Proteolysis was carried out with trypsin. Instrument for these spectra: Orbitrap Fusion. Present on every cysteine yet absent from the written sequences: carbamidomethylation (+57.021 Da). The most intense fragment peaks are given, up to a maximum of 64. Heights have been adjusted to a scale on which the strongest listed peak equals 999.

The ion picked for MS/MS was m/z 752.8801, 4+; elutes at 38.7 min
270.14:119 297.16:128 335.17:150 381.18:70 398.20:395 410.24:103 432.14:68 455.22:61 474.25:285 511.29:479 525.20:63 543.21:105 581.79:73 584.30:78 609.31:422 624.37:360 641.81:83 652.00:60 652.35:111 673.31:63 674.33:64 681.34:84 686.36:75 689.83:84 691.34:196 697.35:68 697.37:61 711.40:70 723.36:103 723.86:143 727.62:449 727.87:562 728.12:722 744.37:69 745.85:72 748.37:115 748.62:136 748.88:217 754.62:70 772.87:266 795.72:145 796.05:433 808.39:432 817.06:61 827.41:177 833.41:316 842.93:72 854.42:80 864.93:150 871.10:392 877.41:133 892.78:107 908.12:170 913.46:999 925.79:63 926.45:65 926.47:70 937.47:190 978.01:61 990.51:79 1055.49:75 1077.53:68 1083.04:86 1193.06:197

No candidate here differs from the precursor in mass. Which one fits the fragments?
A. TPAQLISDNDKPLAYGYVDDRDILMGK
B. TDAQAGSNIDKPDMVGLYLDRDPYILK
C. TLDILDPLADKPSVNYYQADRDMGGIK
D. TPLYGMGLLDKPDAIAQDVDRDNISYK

Answer: A (TPAQLISDNDKPLAYGYVDDRDILMGK). Count of matched b and y ions: 23 for A, 0 for B, 0 for C and 3 for D.

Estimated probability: 99%
Matched peaks: b3 (270.14); internal PAQ (297.16); y3 (335.17); b4 (398.20); internal PAQL (410.24); internal SDND (432.14); internal NDKP (455.22); y8 2+ (474.25); b5 (511.29); y16 3+ (609.31); b6 (624.37); y17 3+ (652.00); y12 2+ (691.34); b13 2+ (697.37); b7 (711.40); y26 4+ (727.62); y26 4+ 13C (727.87); y26 4+ 13C2 (728.12); precursor-H2O 4+ (748.37); precursor-NH3 4+ (748.62); y13 2+ (772.87); y21 3+ (795.72); y14 2+ (808.39); y22 3+ (833.41); b16 2+ (842.93); b23 3+ (854.42); y15 2+ (864.93); y23 3+ (871.10); y16 2+ (913.46); y25 3+ (937.47); b10 (1055.49); y19-H2O 2+ (1083.04); y21 2+ (1193.06)